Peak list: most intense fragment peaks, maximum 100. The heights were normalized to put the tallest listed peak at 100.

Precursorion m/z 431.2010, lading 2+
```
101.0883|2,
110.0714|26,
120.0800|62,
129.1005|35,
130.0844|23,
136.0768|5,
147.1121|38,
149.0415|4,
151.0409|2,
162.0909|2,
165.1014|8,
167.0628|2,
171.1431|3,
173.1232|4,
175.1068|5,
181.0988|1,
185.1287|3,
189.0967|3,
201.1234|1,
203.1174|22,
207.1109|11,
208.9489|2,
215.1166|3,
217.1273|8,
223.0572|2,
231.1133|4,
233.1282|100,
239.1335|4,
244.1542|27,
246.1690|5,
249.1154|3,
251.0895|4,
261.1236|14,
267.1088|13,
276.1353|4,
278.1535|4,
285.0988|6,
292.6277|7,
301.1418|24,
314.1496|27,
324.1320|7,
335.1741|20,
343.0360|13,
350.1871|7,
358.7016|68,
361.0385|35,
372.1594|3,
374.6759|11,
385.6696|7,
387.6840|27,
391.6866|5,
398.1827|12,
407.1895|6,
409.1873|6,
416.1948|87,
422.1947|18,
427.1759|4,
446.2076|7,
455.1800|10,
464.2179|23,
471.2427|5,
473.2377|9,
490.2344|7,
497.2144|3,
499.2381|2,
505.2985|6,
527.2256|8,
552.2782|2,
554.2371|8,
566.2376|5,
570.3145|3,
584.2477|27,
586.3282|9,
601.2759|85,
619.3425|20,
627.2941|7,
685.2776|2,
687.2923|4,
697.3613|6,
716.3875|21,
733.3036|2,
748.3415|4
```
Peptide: LM(ox)HGEMK
Posterior probability: 0.70
Other contenders: none
Measured neutral mass: 860.387 Da
Peak assignments: H immonium (110.0714) | y1-18 (129.1005) | y1-17 (130.0844) | y1 (147.1121) | a2 (233.1282) | b2 (261.1236) | y2 (278.1535) | b5^2 (292.6277) | y5^2 (301.1418) | int(HGE) (324.1320) | b3 (398.1827) | y3 (407.1895) | parent-18^2 (422.1947) | y4-18 (446.2076) | y4 (464.2179) | b5-18 (566.2376) | b5 (584.2477) | y5 (601.2759)

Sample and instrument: Organism(s): Heligmosomoides polygyrus bakeri. Conditions of this sample: material: excretory-secretory products; time: L4 stage (6 days post infection). The protein sample was treated with trypsin for digestion. Spectra from LTQ Orbitrap Elite.